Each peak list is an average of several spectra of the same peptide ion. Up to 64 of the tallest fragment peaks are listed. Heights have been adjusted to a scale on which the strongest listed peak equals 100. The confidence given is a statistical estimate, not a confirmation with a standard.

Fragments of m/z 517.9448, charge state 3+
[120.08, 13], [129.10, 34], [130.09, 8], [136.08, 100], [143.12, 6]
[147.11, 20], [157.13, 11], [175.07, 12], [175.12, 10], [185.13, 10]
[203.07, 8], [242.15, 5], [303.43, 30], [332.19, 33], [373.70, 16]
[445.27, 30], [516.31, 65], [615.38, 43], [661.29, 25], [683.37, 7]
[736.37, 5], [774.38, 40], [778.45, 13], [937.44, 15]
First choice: DSGIKC(+57.02)IYVAIGQK [confident]
Chemical formula: C68H114N18O21S
Theoretical neutral mass: 1550.8127 Da
Explained intensity: 84%
Cleavages seen: 8 of 13
Source protein: ATP synthase subunit alpha (atpA, P0ABB0)
Residues: 188-201
Order not fixed by the main ion series: D1-S2, G3-C6, G12-Q13
Peaks accounted for: 129.10 y1-H2O, 130.09 y1-NH3, 136.08 Y immonium, 147.11 y1, 157.13 int AI-CO, 175.07 a2, 185.13 int AI, 203.07 b2, 242.15 int AIG, 332.19 y3, 445.27 y4, 516.31 y5, 615.38 y6, 661.29 b6, 774.38 b7, 778.45 y7, 937.44 b8

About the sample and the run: The sample comes from Escherichia coli. Fragmentation technique: HCD.